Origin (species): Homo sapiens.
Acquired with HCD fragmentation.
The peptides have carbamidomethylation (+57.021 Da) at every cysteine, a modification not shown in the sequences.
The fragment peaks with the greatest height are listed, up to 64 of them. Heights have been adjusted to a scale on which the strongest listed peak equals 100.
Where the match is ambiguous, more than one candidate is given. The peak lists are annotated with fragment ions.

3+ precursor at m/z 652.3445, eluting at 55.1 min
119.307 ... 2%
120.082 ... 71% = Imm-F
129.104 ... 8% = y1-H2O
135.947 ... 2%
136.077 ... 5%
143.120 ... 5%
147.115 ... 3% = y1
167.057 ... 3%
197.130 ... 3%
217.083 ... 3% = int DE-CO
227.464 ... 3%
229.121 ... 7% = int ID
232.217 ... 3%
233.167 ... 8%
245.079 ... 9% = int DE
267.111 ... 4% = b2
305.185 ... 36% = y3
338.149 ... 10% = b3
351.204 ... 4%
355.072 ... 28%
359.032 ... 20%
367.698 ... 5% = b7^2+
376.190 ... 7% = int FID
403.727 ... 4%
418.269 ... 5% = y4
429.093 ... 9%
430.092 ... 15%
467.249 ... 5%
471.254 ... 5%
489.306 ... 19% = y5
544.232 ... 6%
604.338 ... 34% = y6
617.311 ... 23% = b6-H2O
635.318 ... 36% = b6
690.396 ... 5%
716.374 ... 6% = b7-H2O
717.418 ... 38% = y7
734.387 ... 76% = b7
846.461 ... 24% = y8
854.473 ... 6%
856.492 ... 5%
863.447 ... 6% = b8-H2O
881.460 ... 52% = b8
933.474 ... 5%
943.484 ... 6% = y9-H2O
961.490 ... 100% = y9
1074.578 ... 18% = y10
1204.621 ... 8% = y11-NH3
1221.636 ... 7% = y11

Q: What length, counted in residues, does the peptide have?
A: Length: 18 residues.

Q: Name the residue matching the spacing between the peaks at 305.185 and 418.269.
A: Observed difference: 113.084. Matching residue: leucine or isoleucine (L/I). Residue mass: 113.084.

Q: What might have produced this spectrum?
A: EHAPSIVFIDEIDAIGTK (0.99)

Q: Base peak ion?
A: The identity of the m/z 961.490 peak is y9: the last 9 residues (DEIDAIGTK), charge 1+.

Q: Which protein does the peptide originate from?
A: 26S proteasome regulatory subunit 4 (PSMC1, P62191), residues 276 to 293.